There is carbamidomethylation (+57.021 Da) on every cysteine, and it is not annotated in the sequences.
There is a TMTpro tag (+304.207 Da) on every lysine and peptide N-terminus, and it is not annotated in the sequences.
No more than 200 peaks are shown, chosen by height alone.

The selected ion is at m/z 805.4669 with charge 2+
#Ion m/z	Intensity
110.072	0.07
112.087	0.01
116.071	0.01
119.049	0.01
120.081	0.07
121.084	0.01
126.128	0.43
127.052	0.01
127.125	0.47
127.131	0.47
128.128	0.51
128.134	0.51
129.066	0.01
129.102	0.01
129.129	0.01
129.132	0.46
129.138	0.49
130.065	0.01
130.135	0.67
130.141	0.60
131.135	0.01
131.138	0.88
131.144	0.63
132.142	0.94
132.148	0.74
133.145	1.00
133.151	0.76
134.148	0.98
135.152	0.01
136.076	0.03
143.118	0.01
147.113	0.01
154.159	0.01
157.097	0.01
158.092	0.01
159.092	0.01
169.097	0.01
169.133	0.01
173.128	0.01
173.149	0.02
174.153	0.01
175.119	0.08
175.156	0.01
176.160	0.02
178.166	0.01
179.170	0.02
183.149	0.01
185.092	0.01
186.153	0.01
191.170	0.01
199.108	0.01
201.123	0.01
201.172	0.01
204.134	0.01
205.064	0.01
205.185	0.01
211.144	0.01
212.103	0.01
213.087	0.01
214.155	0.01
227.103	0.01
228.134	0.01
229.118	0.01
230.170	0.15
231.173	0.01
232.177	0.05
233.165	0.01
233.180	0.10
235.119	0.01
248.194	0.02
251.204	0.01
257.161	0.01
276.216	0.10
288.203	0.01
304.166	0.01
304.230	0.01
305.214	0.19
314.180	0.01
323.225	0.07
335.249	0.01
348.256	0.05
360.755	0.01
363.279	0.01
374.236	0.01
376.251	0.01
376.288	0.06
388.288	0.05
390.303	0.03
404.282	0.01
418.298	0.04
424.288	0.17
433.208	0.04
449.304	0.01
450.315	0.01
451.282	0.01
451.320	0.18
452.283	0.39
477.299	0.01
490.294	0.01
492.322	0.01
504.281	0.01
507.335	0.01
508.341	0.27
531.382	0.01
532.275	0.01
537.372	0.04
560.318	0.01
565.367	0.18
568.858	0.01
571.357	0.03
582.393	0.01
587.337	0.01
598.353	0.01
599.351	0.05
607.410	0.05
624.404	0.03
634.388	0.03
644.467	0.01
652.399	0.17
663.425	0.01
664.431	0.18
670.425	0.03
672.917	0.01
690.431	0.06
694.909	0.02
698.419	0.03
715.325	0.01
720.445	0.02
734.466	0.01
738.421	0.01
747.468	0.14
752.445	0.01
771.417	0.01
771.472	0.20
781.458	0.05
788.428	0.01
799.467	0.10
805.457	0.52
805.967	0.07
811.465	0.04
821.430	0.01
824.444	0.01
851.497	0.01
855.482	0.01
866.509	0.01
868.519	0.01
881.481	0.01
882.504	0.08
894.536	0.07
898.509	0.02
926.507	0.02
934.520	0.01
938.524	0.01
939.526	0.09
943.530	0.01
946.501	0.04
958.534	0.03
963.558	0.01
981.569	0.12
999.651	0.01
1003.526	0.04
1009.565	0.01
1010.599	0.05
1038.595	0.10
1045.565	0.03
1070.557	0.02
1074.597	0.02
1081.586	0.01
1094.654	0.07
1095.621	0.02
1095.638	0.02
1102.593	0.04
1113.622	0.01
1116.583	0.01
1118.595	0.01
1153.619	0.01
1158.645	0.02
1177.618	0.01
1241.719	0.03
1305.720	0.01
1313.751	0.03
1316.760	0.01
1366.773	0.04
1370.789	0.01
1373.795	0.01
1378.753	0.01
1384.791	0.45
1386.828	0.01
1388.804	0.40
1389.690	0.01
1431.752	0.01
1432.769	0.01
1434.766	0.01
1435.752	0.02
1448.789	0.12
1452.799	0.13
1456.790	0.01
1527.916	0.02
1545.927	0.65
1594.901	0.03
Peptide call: FLSFM(ox)GVGK
Posterior probability: 99%
Mods: oxidation on M5 | Chemical formula: C63[13C]14H122N12[15N]4O18S | Precursor error: -0.1 ppm | Backbone bonds with an ion: 8 of 8 | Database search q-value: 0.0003 | Taxon: Python bivittatus | Precursor neutral mass: 1608.919 Da | Order taken from the database: none
Assignments: 133.145 -> tag reporter | 134.148 -> tag reporter | 132.142 -> tag reporter | 131.138 -> tag reporter | 133.151 -> tag reporter | 132.148 -> tag reporter | 130.135 -> tag reporter | 131.144 -> tag reporter | 130.141 -> tag reporter | 128.128 -> tag reporter | 128.134 -> tag reporter | 129.138 -> tag reporter | 127.125 -> tag reporter | 127.131 -> tag reporter | 129.132 -> tag reporter | 126.128 -> tag reporter | 452.283 -> b1 | 508.341 -> y2 | 771.472 -> a4 | 305.214 -> intact tag | 565.367 -> b2 | 451.320 -> y1 | 664.431 -> y4 | 652.399 -> b3 | 424.288 -> a1 | 747.468 -> y5-CH4SO | 981.569 -> y7-CH4SO | 1038.595 -> b7-CH4SO | 799.467 -> b4 | 939.526 -> b6-CH4SO | 882.504 -> b5-CH4SO | 1094.654 -> y8-CH4SO | 120.081 -> imm. F | 894.536 -> y6-CH4SO | 607.410 -> y3 | 781.458 -> b4-H2O | 1003.526 -> b6 | 537.372 -> a2 | 811.465 -> y5 | 946.501 -> b5 | 1102.593 -> b7 | 624.404 -> a3 | 1045.565 -> y7 | 634.388 -> b3-H2O | 958.534 -> y6 | 1158.645 -> y8 | 1095.621 -> b8-CH4SO | 1074.597 -> a7 | 131.135 -> tag reporter | 129.129 -> tag reporter | 135.152 -> tag reporter | 121.084 -> imm. F iso1

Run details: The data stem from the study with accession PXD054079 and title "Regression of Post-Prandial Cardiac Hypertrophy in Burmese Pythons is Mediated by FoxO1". organism=Python bivittatus. Experimental condition: material: heart ventricle tissue; mixed: pooled feeding timepoints (TMT multiplex). Digestion of the proteins employed trypsin. Analysis was carried out on Q Exactive HF-X. Processing: isotope clusters collapsed and converted to charge 1; other peaks left as measured.